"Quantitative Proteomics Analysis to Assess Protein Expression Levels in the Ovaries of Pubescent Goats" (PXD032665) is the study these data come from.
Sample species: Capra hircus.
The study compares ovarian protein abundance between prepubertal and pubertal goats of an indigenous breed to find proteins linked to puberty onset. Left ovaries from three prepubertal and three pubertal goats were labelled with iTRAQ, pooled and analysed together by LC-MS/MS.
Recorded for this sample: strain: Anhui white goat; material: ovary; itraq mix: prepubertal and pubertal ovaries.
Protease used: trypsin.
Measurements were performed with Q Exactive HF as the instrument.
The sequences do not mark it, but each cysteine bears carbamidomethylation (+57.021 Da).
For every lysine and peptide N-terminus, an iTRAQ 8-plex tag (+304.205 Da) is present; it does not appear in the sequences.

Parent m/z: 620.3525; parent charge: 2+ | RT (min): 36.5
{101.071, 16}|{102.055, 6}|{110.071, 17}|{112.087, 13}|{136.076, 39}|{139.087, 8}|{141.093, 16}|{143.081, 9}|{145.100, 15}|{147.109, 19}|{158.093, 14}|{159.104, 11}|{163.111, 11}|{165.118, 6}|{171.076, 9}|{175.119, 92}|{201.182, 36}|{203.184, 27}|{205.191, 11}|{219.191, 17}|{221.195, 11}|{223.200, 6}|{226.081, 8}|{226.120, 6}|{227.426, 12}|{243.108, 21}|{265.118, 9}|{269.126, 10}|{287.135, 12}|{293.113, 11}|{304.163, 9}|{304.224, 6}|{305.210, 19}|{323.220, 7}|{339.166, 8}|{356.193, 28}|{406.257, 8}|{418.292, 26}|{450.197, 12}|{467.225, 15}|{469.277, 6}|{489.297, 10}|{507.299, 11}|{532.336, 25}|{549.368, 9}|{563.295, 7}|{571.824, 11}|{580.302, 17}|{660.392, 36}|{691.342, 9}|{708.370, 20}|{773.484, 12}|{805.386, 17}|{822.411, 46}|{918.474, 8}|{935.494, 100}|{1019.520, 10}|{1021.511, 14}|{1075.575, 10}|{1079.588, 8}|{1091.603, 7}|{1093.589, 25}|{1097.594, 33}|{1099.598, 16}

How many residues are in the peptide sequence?
7 residues.

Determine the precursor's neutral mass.
1238.690 Da, obtained as 2 × (m/z − 1.00728).

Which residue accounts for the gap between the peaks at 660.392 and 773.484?
Subtraction gives 113.092, which matches the residue mass of leucine or isoleucine (L/I) (113.084).

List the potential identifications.
LNQLYER
P(correct): 0.99

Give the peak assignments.
y1: 175.119
y2: 304.163
y3: 467.225
y4: 580.302
y5: 708.370
y6: 822.411
b1: 418.292
b2: 532.336
b3: 660.392
b4: 773.484
y1-NH3: 158.093
y2-NH3: 287.135
y3-NH3: 450.197
y5-NH3: 691.342
y6-NH3: 805.386
NQL internal: 356.193
imm(Q): 101.071
imm(E): 102.055
imm(R-NH3): 112.087
imm(Y): 136.076

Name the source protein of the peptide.
Pre-mRNA-splicing factor SYF1 (XAB2, A0A452E8N3), residues 90 to 96 (shared; other genes: 2).

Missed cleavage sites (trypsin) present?
No site was missed.

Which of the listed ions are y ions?
y1, y2, y3, y4, y5 and y6.

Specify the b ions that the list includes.
b1, b2, b3 and b4.